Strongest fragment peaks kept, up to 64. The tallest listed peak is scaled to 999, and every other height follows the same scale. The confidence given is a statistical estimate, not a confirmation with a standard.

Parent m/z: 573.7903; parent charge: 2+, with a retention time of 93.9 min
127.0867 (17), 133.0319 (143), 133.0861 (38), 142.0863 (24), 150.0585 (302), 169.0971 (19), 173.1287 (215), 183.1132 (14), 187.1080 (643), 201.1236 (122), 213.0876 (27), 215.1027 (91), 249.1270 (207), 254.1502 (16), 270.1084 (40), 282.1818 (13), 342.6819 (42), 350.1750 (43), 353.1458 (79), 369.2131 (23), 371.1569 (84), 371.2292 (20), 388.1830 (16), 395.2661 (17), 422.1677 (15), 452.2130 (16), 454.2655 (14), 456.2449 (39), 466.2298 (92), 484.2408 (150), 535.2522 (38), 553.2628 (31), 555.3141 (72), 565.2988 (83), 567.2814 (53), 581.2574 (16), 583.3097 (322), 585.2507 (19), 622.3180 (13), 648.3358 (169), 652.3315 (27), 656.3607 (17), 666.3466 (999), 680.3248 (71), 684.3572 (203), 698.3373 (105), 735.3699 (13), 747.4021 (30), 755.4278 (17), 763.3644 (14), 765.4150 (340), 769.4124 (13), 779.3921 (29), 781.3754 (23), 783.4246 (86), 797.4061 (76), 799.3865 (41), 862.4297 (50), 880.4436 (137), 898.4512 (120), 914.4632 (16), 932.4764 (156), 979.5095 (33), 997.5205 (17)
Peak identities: 150.0585 y1, 249.1270 y2, 350.1750 y3, 932.4764 y9, 215.1027 b2, 585.2507 b6, 698.3373 b7, 797.4061 b8, 898.4512 b9, 997.5205 b10, 914.4632 y9-H2O, 680.3248 b7-H2O, 779.3921 b8-H2O, 880.4436 b9-H2O, 979.5095 b10-H2O, 187.1080 a2, 769.4124 a8, 270.1084 int PDG, 371.1569 int PDGT, 371.2292 int GTLV, 484.2408 int PDGTL, 583.3097 int PDGTLV
Proposed sequence: DVPDGTLVTVM (99%)
Error: +1.9 ppm; Matched intensity: 45%; Backbone bonds with an ion: 6 of 10; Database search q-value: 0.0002; Protein match: Runt-related transcription factor 1 (RUNX1, Q01196); Protein positions: 96-106; Organism: Homo sapiens; Precursor neutral mass: 1145.566 Da; Order not shown by the fragments: D1-V2, P3-T6

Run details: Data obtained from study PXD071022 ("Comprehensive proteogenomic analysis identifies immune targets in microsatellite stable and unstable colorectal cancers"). Sample from Homo sapiens. Recorded for this sample: material: primary tumor tissue (colon); clinical group: colorectal adenocarcinoma; extract: HLA class I peptides (W6/32 immunoprecipitation). Protease digestion: not performed. The experiment used Orbitrap Ascend as its mass spectrometer.